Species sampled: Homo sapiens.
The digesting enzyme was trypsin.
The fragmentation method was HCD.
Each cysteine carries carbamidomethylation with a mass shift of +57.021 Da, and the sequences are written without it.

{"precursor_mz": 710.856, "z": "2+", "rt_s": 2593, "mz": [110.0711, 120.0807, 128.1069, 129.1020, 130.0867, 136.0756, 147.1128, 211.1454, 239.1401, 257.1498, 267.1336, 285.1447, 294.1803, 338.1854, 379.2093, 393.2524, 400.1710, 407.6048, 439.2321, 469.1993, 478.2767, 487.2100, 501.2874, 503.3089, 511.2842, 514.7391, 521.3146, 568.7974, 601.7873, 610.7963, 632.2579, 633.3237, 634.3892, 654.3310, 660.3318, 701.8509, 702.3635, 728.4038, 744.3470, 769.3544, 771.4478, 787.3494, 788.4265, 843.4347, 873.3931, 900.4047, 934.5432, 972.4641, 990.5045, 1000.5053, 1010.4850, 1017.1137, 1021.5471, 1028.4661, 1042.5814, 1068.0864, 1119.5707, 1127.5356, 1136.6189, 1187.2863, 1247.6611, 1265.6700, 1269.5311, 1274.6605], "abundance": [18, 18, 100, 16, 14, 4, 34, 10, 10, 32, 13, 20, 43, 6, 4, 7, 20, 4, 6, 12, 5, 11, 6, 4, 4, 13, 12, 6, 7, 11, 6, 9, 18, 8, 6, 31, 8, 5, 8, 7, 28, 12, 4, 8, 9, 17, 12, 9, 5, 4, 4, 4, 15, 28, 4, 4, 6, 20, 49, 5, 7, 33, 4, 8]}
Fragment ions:
147.1128  y(1) +K
294.1803  y(2) +F
393.2524  y(3) +V
521.3146  y(4) +Q
634.3892  y(5) +L
771.4478  y(6) +H
1021.5471  y(8) +SY
511.2842  y(8)++
568.7974  y(9)++ +D
633.3237  y(10)++ +E
285.1447  b(2) +(+42.01)-LE
400.1710  b(3) +D
487.2100  b(4) +S
900.4047  b(7) +YHL
1028.4661  b(8) +Q
514.7391  b(8)++
1127.5356  b(9) +V
129.1020  y(1)-H2O
130.0867  y(1)-NH3
267.1336  b(2)-H2O
469.1993  b(4)-H2O
632.2579  b(5)-H2O
128.1069  a(1)
257.1498  a(2)
701.8509  precursor-H2O++
379.2093  internal HLQ
478.2767  internal HLQV
110.0711  immonium H
120.0807  immonium F
136.0756  immonium Y
Candidates, best first:
* (+42.01)-LEDSYHLQVFK	confident, 99%
Share of listed intensity explained: 66% | From protein: Spectrin alpha chain, erythrocytic 1 (SPTA1, P02549) | Protein positions: 49-59 | Taxon: Homo sapiens